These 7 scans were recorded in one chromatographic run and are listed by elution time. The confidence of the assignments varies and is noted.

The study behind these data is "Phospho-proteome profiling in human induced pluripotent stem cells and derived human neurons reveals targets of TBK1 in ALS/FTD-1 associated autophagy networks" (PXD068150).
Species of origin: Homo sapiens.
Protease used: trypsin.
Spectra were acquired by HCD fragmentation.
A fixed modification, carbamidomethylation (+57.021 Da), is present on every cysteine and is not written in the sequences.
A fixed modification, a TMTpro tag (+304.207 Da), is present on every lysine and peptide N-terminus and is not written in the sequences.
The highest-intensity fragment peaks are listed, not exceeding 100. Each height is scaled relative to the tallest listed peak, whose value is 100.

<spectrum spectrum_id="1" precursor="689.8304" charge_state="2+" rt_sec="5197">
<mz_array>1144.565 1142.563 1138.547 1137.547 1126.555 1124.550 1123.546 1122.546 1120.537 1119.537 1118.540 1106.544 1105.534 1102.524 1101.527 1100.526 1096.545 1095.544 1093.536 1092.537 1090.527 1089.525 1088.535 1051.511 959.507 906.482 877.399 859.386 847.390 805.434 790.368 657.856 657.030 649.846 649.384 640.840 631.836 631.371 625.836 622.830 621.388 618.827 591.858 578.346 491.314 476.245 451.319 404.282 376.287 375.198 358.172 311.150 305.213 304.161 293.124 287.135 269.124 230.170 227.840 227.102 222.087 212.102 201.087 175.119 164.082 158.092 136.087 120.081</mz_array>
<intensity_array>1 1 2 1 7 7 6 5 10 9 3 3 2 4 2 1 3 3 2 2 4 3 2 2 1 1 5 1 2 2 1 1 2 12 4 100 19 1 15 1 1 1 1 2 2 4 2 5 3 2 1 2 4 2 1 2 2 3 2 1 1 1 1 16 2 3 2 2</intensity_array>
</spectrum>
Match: VSSASS(ph)TAER
Match confidence: 55%
Close rivals: VSSAS(ph)STAER (confidence 45%)
Positional isomers that this scan does not fully resolve.
Precursor neutral mass: 1377.646 Da
Explained peaks, assuming the first:
- 640.840: p-H3PO4++
- 175.119: y1+
- 877.399: y9-H3PO4+
- 404.282: b1+
- 476.245: y4+
- 305.213: tag ion
- 649.384: b4+
- 158.092: y1-NH3+
- 376.287: a1+
- 578.346: b3+
- 304.161: y2+
- 805.434: b6-H3PO4+
- 491.314: b2+
- 287.135: y2-NH3+
- 375.198: y3+
- 631.371: b4-H2O+
- 621.388: a4+
- 201.087: AE internal
- 358.172: y3-NH3+
- 790.368: y8-H3PO4+
- 906.482: b7-H3PO4+

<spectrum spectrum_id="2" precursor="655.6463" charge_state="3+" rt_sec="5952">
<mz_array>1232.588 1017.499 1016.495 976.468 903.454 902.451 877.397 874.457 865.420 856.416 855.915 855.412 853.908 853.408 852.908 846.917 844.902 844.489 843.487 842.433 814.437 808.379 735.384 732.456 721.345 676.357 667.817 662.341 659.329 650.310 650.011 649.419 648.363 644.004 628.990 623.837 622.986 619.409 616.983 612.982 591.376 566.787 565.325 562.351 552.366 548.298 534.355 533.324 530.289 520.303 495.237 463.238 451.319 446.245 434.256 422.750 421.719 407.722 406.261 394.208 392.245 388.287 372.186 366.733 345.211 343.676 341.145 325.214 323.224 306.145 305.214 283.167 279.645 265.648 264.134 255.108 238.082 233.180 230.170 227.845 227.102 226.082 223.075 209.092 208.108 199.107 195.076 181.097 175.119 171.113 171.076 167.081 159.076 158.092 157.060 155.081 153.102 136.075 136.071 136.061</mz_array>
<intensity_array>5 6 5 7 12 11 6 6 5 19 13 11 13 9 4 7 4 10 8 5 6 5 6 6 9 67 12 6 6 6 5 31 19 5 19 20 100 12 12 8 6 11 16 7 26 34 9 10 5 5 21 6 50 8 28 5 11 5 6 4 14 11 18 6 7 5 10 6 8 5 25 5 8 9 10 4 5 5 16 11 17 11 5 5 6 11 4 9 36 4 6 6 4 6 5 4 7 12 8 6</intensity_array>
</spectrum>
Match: LDSDRVS(ph)SASSTAER
Match confidence: 98%
Close rivals: -
Mods: phosphorylation on S7
Elemental formula: C69[13C]7H131N22[15N]2O34P
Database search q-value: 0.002
Precursor neutral mass: 1963.917 Da
Explained peaks:
- 622.986: p-H3PO4+++
- 175.119: y1+
- 305.214: tag ion
- 667.817: y13-H3PO4++
- 566.787: y11-H3PO4++
- 533.324: b2+
- 721.345: y7+
- 446.245: b5++
- 976.468: y10-H3PO4+
- 846.917: b14-H3PO4++
- 158.092: y1-NH3+
- 877.397: y9-H3PO4+
- 650.310: y6+
- 735.384: b4+
- 874.457: b5-NH3+
- 530.289: b7-H3PO4++
- 808.379: y8+

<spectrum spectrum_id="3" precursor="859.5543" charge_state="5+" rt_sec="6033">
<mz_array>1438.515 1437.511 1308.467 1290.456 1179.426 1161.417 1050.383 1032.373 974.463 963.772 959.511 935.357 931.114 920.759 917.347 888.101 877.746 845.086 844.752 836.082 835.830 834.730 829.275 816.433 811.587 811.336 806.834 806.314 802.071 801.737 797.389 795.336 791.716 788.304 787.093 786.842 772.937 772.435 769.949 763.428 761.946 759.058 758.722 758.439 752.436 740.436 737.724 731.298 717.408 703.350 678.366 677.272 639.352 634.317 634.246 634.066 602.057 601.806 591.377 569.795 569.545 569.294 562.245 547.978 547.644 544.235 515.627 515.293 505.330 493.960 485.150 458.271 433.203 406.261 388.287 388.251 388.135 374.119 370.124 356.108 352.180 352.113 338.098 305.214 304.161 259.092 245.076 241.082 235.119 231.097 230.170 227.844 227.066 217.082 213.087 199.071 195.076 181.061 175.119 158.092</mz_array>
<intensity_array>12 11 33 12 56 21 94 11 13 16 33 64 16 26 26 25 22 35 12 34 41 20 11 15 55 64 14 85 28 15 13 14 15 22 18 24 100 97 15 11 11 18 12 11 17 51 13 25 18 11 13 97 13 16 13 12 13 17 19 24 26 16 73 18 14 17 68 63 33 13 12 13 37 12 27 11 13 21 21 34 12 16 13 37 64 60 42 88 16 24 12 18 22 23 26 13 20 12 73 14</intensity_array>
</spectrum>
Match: M(ox)HNLHGTKPPPS(ph)EGS(ph)DEEEEEEDEEDEEER
Match confidence: 70%
Close rivals: M(ox)HNLHGT(ph)KPPPS(ph)EGSDEEEEEEDEEDEEER (confidence 15%); M(ox)HNLHGT(ph)KPPPSEGS(ph)DEEEEEEDEEDEEER (confidence 15%)
Positional isomers that this scan does not fully resolve.
Precursor neutral mass: 4292.735 Da
Explained peaks, assuming the first:
- 772.937: b8++ M+1
- 677.272: y5+
- 772.435: b8++
- 1050.383: y8+
- 806.314: y6+
- 175.119: y1+
- 562.245: y4+
- 515.627: b8+++ M+1
- 304.161: y2+
- 935.357: y7+
- 515.293: b8+++
- 1179.426: y9+
- 305.214: tag ion
- 433.203: y3+
- 356.108: DEE-H2O internal
- 1308.467: y10+
- 917.347: y7-H2O+
- 788.304: y6-H2O+
- 1161.417: y9-H2O+
- 370.124: EEE-H2O internal
- 374.119: DEE internal
- 591.377: GTK internal
- 547.978: b9+++ M+1
- 752.436: b4-CH4SO+
- 544.235: y4-H2O+
- 816.433: b4+
- 547.644: b9+++
- 158.092: y1-NH3+
- 388.135: EEE internal
- 639.352: b3-CH4SO+
- 1438.515: y11+ M+1
- 352.180: b3++
- 1290.456: y10-H2O+
- 1032.373: y8-H2O+
- 763.428: b8-H2O++
- 1437.511: y11+
- 703.350: b3+

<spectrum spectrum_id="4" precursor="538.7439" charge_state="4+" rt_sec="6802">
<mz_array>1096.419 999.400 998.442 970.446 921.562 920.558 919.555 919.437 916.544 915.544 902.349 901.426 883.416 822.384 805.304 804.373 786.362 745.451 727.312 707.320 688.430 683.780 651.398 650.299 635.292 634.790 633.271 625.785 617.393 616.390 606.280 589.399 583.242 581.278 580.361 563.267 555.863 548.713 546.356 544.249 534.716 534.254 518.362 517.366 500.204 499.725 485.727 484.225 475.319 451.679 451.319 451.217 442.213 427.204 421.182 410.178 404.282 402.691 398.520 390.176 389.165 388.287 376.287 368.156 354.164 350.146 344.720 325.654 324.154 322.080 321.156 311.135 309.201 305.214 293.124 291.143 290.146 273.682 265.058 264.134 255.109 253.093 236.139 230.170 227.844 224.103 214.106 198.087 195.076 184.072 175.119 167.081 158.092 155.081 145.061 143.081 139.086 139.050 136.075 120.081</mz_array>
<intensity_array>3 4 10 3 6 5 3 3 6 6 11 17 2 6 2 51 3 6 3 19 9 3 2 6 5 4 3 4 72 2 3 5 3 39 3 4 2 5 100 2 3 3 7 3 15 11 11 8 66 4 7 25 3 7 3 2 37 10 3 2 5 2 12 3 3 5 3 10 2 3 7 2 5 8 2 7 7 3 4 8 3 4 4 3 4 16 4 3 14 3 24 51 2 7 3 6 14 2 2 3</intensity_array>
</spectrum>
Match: VAAAAGSGPS(ph)PPGS(ph)PGHDR
Match confidence: 98%
Close rivals: -
Mods: phosphorylation on S10 and phosphorylation on S14
Elemental formula: C78[13C]7H137N25[15N]2O34P2
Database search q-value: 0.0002
Precursor neutral mass: 2150.946 Da
Explained peaks:
- 546.356: b3+
- 617.393: b4+
- 475.319: b2+
- 804.373: y8-H3PO4+
- 581.278: y5+
- 404.282: b1+
- 451.217: y9-H3PO4++
- 175.119: y1+
- 707.320: y7-H3PO4+
- 901.426: y9-H3PO4+
- 500.204: y9++
- 376.287: a1+
- 902.349: y8+
- 325.654: y6-H3PO4++
- 402.691: y8-H3PO4++
- 688.430: b5+
- 305.214: tag ion
- 484.225: y4+
- 518.362: a3+
- 155.081: GP internal
- 291.143: y5++
- 427.204: y3+
- 290.146: y2+
- 650.299: y6-H3PO4+
- 143.081: AA internal
- 745.451: b6+
- 589.399: a4+
- 214.106: y3++
- 451.679: y8++
- 999.400: y9+
- 253.093: HD internal
- 563.267: y5-H2O+
- 265.058: PS(ph) internal
- 145.061: GS internal
- 322.080: GPS(ph) internal
- 354.164: y7-H3PO4++
- 583.242: y11-H3PO4++
- 534.716: y10-H3PO4++
- 683.780: y14-H3PO4++
- 805.304: y7+
- 158.092: y1-NH3+
- 410.178: y3-NH3+

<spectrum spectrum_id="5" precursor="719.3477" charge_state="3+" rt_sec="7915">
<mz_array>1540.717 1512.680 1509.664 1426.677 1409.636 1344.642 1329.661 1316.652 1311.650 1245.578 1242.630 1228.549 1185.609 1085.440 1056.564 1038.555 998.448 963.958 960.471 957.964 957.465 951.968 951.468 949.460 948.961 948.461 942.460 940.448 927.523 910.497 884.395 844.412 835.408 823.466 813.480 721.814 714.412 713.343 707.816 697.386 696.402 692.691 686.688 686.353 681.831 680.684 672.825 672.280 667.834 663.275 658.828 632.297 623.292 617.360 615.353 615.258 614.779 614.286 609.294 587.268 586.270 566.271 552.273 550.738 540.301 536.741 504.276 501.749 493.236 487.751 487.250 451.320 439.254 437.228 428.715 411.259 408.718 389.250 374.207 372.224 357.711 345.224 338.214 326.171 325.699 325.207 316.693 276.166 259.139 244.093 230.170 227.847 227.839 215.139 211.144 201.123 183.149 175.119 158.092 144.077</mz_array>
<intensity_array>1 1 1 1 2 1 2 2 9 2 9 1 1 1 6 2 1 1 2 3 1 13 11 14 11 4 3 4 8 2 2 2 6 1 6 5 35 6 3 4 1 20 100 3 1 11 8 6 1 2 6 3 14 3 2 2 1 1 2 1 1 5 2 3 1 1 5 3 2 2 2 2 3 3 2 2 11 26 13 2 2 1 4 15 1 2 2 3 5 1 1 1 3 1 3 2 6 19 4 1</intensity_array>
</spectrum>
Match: GRNDS(ph)GEENVPLDLTR
Match confidence: 99%
Close rivals: -
Mods: phosphorylation on S5
Elemental formula: C79[13C]7H144N25[15N]2O35P
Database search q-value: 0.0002
Precursor neutral mass: 2155.021 Da
Explained peaks:
- 686.688: p-H3PO4+++
- 714.412: y6+
- 389.250: y3+
- 175.119: y1+
- 326.171: PLD internal
- 623.292: b9-H3PO4++
- 374.207: b4++
- 408.718: b5-H3PO4++
- 1311.650: y12-H3PO4+
- 1242.630: y11+
- 927.523: y8+
- 672.825: b10-H3PO4++
- 672.280: b9++
- 713.343: p-H2O+++
- 835.408: b13-H3PO4++
- 1056.564: y9+
- 183.149: PL-CO internal
- 813.480: y7+
- 504.276: y4+
- 259.139: y2-NH3+
- 721.814: b10++
- 566.271: b8-H3PO4++
- 158.092: y1-NH3+
- 697.386: y6-NH3+
- 501.749: b7-H3PO4++
- 617.360: y5+
- 276.166: y2+
- 437.228: b6-H3PO4++
- 439.254: PLDL internal
- 550.738: b7++
- 211.144: PL internal
- 1038.555: y9-H2O+
- 357.711: y6++
- 615.258: b8++
- 1245.578: b9-H3PO4+
- 487.250: y4-NH3+
- 372.224: y3-NH3+
- 316.693: b3++
- 615.353: b3-NH3+
- 910.497: y8-NH3+
- 884.395: b13++
- 1409.636: y12+
- 663.275: b9-H2O++
- 696.402: y6-H2O+
- 1344.642: b10-H3PO4+
- 540.301: PLDLT internal
- 1185.609: y10+
- 1540.717: y14-H3PO4+
- 1426.677: y13-H3PO4+
- 215.139: LT internal
- 244.093: EN internal

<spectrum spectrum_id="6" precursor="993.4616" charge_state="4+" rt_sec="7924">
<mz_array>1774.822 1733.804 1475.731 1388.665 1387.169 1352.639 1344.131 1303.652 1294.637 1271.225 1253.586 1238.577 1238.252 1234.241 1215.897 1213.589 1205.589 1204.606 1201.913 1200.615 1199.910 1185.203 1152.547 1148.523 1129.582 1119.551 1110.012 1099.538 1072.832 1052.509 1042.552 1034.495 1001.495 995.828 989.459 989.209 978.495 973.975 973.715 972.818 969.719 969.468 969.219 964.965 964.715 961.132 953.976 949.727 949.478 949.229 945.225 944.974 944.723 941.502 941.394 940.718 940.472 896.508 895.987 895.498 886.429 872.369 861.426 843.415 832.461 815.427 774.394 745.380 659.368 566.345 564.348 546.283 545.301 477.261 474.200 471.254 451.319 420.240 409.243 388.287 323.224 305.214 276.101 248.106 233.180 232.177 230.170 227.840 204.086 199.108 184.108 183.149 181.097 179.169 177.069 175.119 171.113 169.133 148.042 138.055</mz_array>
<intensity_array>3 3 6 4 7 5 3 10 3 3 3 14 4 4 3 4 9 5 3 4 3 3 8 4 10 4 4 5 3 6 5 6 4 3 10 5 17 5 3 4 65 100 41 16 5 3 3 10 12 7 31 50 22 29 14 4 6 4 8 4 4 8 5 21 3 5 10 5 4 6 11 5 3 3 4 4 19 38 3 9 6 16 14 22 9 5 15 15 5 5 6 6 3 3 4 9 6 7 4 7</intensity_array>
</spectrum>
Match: NGSLDS(ph)PGKQDT(ph)EEDEEEDEKDK
Match confidence: 40%
Close rivals: NGS(ph)LDS(ph)PGKQDTEEDEEEDEKDK (confidence 20%)
Positional isomers that this scan does not fully resolve.
Precursor neutral mass: 3969.817 Da
Explained peaks, assuming the first:
- 451.319: y1+
- 305.214: tag ion
- 941.394: b6-NH3+
- 564.348: y4++
- 774.394: b5-NH3+
- 989.459: p-NH3++++ M+1
- 566.345: y2+
- 989.209: p-NH3++++
- 546.283: b3-NH3+
- 815.427: y8++
- 659.368: b4-NH3+
- 545.301: b3-H2O+

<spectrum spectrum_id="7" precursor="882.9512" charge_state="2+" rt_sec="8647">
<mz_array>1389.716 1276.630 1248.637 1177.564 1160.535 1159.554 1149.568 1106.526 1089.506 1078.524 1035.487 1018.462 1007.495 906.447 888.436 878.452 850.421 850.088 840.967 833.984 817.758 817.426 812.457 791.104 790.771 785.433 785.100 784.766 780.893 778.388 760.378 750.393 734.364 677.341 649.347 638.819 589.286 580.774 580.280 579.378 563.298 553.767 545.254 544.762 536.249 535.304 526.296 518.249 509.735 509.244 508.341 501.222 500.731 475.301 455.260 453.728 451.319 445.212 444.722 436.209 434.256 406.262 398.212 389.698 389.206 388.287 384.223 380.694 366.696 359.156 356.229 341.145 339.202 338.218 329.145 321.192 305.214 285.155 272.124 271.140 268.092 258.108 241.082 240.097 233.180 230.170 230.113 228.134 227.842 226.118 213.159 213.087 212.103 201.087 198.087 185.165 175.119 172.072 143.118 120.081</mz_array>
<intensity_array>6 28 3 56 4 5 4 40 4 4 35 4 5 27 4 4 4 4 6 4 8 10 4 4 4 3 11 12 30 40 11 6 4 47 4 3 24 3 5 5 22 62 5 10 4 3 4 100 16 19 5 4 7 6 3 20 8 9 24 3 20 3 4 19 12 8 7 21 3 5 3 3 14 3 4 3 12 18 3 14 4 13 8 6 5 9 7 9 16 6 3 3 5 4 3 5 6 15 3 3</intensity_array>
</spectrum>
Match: EENTQEAAVLNGVS
Match confidence: 99%
Close rivals: -
Mods: only the fixed ones
Elemental formula: C67[13C]7H122N18[15N]2O29
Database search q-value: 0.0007
Precursor neutral mass: 1763.888 Da
Explained peaks:
- 1177.564: b8+
- 677.341: b3+
- 778.388: b4+
- 1106.526: b7+
- 1035.487: b6+
- 1276.630: b9+
- 906.447: b5+
- 563.298: b2+
- 434.256: b1+
- 285.155: LNG internal
- 271.140: NGV internal
- 305.214: tag ion
- 760.378: b4-H2O+
- 384.223: VLNG internal
- 1389.716: b10+
- 750.393: a4+
- 1007.495: a6+
- 1159.554: b8-H2O+
- 359.156: y4-NH3+
- 878.452: a5+
- 888.436: b5-H2O+
- 1089.506: b7-NH3+
- 649.347: a3+
- 1160.535: b8-NH3+
- 329.145: QEA internal
- 1149.568: a8+
- 1018.462: b6-NH3+
- 1078.524: a7+
- 1248.637: a9+
- 272.124: EAA internal
- 535.304: a2+
- 406.262: a1+